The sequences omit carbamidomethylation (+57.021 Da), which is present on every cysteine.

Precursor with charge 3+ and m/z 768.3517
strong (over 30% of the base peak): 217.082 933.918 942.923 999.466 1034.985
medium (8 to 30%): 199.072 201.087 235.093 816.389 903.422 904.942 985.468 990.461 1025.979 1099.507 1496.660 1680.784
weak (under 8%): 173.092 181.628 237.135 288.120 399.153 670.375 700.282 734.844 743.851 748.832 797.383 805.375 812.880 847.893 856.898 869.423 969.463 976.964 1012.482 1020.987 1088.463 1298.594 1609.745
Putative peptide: EMKPQTEEDLREPEGDLAES
Chance of being right: 90%
Formula: C94H151N25O40S | Calculated monoisotopic mass: 2302.0271 Da | Intensity explained: 72% | Cleavages seen: 7 of 19 | Protein: A kinase anchor protein 12 (Akap12, A0A8C2MXL0) | Position in protein: 1705-1724 | Protein's organism: Cricetulus griseus | Precursor neutral mass: 2302.033 Da | Residues the ladder does not order: E1-D9, L10-E12, P13-E14, G15-D16
Peak annotations:
b16^2 942.923
b17^2 999.466
y2-H2O 217.082
b18^2 1034.985
b16-H2O^2 933.918
b18-H2O^2 1025.979
int(AE) 201.087
b17-H2O^2 990.461
y2 235.093
b19^2 1099.507
y3-H2O 288.120
b14^2 856.898
b9 1088.463
b12-H2O^2 734.844
int(AE-CO) 173.092
b12^2 743.851
b14-H2O^2 847.893
int(PQTEED) 700.282
int(PEGD) 399.153

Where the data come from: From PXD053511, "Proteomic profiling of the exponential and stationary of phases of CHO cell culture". The analysed material came from Cricetulus griseus. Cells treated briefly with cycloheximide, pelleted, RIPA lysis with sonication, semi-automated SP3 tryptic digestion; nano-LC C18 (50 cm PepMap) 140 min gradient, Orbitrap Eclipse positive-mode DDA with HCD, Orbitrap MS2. Sample conditions: strain: CHO-K1GS (non-antibody producing); material: cell pellet; medium: CD FortiCHO with 4 mM L-glutamine; treatment: cycloheximide before harvest; dose: 100 µg/ml for 5 min; time: 96 h (exponential phase). Digestion of the proteins employed trypsin. MS instrument: Orbitrap Eclipse | fragmentation: HCD.